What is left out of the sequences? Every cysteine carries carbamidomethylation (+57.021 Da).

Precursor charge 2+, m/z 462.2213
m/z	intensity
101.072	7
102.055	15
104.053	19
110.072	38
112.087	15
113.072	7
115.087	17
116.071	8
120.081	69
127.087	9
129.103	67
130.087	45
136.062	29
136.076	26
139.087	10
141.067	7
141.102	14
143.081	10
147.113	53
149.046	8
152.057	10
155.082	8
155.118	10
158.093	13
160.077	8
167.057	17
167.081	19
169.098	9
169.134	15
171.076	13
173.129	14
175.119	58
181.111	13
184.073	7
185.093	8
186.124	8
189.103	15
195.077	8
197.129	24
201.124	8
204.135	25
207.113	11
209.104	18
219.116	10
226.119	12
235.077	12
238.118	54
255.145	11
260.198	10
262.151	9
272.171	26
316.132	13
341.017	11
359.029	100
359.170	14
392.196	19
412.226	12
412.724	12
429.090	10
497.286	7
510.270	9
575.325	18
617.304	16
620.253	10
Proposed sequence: M[+15.9949]SNPSMIK
Confidence: 90%
Other possibilities: none found
Monoisotopic mass: 922.4252 Da
Protein match: Probable pyridoxal 5'-phosphate synthase subunit pdx-1 (pdx-1, Q9C1K6)
Observed mass: 922.428 Da
Annotation: 147.113 -> y1 +K, 260.198 -> y2 +I, 575.325 -> y5 +PSM, 235.077 -> b2 +M[+15.9949]S, 129.103 -> y1-H2O, 130.087 -> y1-NH3, 171.076 -> b2-CH4SO, 104.053 -> immonium M

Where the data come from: Origin (species): Neurospora crassa. Proteins were subjected to digestion with trypsin. These spectra were measured on Q Exactive.